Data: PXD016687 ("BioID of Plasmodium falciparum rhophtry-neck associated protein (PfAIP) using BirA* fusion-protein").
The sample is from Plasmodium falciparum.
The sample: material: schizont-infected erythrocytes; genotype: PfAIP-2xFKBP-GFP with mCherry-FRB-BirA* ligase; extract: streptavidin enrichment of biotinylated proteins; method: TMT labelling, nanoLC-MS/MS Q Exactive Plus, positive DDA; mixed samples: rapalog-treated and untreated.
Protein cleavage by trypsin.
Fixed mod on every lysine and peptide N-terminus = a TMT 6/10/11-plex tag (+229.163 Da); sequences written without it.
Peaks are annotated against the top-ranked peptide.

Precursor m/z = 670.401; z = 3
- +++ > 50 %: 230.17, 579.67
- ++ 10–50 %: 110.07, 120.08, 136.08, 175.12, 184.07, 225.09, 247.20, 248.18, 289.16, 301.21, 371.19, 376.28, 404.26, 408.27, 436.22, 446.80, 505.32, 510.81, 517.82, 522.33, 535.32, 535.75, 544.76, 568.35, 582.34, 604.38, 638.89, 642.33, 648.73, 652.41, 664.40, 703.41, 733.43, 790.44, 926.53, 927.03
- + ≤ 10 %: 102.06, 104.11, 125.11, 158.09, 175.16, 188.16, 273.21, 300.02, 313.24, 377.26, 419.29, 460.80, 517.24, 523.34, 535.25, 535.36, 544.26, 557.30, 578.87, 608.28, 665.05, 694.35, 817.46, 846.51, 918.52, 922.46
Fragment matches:
376.28,y1+
505.32,y2+
604.38,y3+
733.43,y4+
846.51,y5+
404.26,b3++
460.80,b4++
517.82,b5++
582.34,b6++
638.89,b7++
703.41,b8++
817.46,b10++
664.40,p-H2O+++
102.06,Imm-E
136.08,Imm-Y
230.17,tag ion
Leading candidate: KYGLNELEVEK, probability 0.99
Chemical formula: C83[13C]12H156N17[15N]3O26
Calculated monoisotopic mass: 2008.1813 Da
Matched intensity: 37%
Bonds covered: 8 of 10
Precursor neutral mass: 2008.181 Da
Termini: one end was not made by the enzyme
Order not fixed by the main ion series: K1-G3